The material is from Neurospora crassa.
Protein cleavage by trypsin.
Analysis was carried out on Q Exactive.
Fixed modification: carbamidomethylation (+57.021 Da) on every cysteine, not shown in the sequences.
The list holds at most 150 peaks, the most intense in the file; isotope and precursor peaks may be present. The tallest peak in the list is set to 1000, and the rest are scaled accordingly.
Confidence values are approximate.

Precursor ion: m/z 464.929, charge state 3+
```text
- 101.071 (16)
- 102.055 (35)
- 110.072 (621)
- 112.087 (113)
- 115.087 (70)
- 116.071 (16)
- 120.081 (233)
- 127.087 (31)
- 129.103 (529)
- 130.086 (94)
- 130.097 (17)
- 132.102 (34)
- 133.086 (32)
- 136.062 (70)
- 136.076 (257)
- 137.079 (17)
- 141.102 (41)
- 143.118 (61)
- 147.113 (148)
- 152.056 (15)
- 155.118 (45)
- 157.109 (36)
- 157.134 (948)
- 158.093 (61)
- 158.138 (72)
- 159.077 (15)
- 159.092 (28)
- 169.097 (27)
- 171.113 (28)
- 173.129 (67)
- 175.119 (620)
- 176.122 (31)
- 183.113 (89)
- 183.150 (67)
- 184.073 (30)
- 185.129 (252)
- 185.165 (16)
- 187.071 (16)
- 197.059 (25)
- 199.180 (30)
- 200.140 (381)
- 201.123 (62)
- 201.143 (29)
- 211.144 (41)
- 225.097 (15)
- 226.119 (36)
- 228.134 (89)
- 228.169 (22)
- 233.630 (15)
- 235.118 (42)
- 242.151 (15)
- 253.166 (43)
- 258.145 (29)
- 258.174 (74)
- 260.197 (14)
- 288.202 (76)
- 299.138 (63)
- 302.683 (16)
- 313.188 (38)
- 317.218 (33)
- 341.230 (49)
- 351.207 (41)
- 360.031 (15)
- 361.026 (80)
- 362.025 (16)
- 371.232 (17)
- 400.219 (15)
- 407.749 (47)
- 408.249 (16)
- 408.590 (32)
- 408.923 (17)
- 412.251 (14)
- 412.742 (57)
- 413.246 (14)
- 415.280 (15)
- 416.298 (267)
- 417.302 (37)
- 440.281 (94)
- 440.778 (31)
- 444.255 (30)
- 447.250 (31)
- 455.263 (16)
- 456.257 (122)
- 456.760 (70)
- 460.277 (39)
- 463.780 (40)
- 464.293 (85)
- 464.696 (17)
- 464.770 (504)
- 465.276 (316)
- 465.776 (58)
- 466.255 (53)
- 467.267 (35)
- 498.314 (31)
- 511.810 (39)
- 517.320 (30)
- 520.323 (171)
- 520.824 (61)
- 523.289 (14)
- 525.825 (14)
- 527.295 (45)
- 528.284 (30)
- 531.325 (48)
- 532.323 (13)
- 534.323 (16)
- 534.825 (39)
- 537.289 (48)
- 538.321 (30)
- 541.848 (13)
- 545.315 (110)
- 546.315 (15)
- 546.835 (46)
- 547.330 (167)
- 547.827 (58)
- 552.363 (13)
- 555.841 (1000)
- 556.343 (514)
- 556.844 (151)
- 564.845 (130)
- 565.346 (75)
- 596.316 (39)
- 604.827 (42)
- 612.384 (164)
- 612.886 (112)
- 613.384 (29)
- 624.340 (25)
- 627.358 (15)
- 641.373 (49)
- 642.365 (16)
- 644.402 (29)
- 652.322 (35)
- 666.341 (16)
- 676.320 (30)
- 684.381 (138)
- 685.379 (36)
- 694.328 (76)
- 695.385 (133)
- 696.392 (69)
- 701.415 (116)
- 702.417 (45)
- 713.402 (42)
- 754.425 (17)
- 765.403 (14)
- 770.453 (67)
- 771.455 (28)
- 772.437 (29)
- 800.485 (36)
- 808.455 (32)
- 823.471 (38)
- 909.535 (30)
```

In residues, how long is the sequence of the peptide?
Length: 12 residues.

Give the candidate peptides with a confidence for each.
ALALRGS[+79.9663]LDKIR (0.99)

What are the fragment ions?
* 555.841 = y10-H3PO4++
* 157.134 = a2
* 175.119 = y1
* 556.343 = y10-H3PO4++ isotope
* 200.140 = y3-NH3++
* 416.298 = y3
* 185.129 = b2
* 520.323 = y9-H3PO4++
* 612.384 = y11-H3PO4++
* 556.844 = y10-H3PO4++ 2nd isotope
* 112.087 = R-NH3 immonium
* 612.886 = y11-H3PO4++ isotope
* 288.202 = y2
* 158.138 = a2 isotope
* 770.453 = y7-H3PO4
* 158.093 = y1-NH3
* 520.824 = y9-H3PO4++ isotope
* 341.230 = internal ALR
* 531.325 = y4
* 604.827 = y10++
* 596.316 = y10-NH3++
* 417.302 = y3 isotope
* 157.109 = y1-H2O
* 176.122 = y1 isotope
* 644.402 = y5
* 613.384 = y11-H3PO4++ 2nd isotope
* 771.455 = y7-H3PO4 isotope
* 228.169 = a3

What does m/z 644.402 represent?
m/z 644.402 corresponds to y5, i.e. the last 5 residues (LDKIR), charge 1+.